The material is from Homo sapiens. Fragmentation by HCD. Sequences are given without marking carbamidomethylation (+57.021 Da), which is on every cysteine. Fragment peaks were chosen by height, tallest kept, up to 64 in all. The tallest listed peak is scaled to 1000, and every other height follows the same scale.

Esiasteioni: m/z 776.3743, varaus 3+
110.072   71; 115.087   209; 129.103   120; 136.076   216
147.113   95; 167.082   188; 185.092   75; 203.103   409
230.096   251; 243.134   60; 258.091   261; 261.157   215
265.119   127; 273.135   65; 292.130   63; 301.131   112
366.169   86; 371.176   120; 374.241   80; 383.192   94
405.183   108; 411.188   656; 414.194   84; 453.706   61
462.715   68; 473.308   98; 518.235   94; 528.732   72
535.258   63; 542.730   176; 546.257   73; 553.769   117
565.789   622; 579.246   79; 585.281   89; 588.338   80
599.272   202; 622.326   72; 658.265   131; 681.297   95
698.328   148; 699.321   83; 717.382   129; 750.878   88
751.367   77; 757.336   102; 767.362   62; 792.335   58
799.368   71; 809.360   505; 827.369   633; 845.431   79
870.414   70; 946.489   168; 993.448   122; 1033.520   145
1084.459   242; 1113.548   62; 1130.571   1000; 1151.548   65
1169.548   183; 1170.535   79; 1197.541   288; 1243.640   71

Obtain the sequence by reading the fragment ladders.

Neutral mass 2326.101 Da (precursor m/z 776.3743, 3+).

y fragments, read from the C-terminus, starting with one water and one proton (19.018):
y1 147.113: +128.095 = K
y2 261.157: +114.044 = N
y3 374.241: +113.084 = L/I
y4 473.308: +99.067 = V
y5 588.338: +115.030 = D
y6 717.382: +129.044 = E
y7 845.431: +128.049 = Q
y8 946.489: +101.058 = T
y9 1033.520: +87.031 = S
y10 1130.571: +97.051 = P
From the last y ion to the intact peptide (MH+): 1196.54 = residues left unassigned

b ions read from the N-terminal end; the starting point is a proton (1.007):
b(n) 699.321: +698.314 = residues left unassigned
b(n) 827.369: +128.048 = Q
b(n) 1084.459: +257.090 = tentatively C(+57.02) + P, or E + Q, order unknown
b(n) 1197.541: +113.082 = L/I

The steps fix <698.314>Q<257.090>LPSTQEDVLNK, where a mass stands for residues that they leave open. Any L could be I.

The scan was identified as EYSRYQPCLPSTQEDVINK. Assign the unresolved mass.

698.314: EYSRY, 698.302 by calculation
257.090: PC[+57.0215], 257.083 by calculation
Its calculated mass is 2326.090 Da, and the precursor gives 2326.101.

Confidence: secure
Labelled peaks:
y1	147.11
y2	261.16
y3	374.24
y4	473.31
y5	588.34
y6	717.38
y7	845.43
y8	946.49
y9	1033.52
y10	1130.57
y10^2+	565.79
y11^2+	622.33
y13^2+	750.88
b5	699.32
b6	827.37
b6^2+	414.19
b7^2+	462.72
b8	1084.46
b8^2+	542.73
b9	1197.54
b9^2+	599.27
y1-H2O	129.10
y10-NH3	1113.55
b4-H2O	518.24
b5-H2O	681.30
b6-H2O	809.36
b6-H2O^2+	405.18
b7-H2O^2+	453.71
a2	265.12
a9	1169.55
int. PS-H2O	167.08
int. PS	185.09
int. PC-CO	230.10
int. PC	258.09
int. YQ	292.13
int. PCL	371.18
int. PSTQED	658.27
immonium Y	136.08